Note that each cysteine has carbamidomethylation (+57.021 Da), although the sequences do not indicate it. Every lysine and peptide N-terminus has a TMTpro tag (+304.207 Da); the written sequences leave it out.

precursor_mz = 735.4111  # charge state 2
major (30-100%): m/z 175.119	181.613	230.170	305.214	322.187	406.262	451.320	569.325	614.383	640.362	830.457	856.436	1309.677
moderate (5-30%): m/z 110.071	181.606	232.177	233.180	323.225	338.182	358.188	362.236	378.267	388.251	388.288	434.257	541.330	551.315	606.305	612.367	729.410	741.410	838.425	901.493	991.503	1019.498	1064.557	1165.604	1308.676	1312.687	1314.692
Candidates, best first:
1. TYATDYK (99%)
Modified residues: only the fixed ones
Molecular formula: C55[13C]14H106N10[15N]4O20
Calculated monoisotopic mass: 1468.8059 Da
Precursor error: +1.2 ppm
Bonds covered: 6 of 6
Protein match: Neutral amino acid transporter A (SLC1A4, P43007)
Neutral mass: 1468.808 Da
Stretches of unproven order: none
Peaks accounted for: 305.214 [tag ion]; 378.267 [a1]; 406.262 [b1]; 451.320 [y1]; 541.330 [a2]; 551.315 [b2-H2O]; 569.325 [b2]; 612.367 [a3]; 614.383 [y2]; 640.362 [b3]; 729.410 [y3]; 741.410 [b4]; 830.457 [y4]; 838.425 [b5-H2O]; 856.436 [b5]; 901.493 [y5]; 991.503 [a6]; 1019.498 [b6]; 1064.557 [y6]

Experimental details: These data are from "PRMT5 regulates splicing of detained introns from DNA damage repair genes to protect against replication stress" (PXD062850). Source organism: Homo sapiens. Experimental condition: material: Merkel cell carcinoma cells. The peptides result from digestion with trypsin. Instrument and fragmentation method: Orbitrap Eclipse, HCD.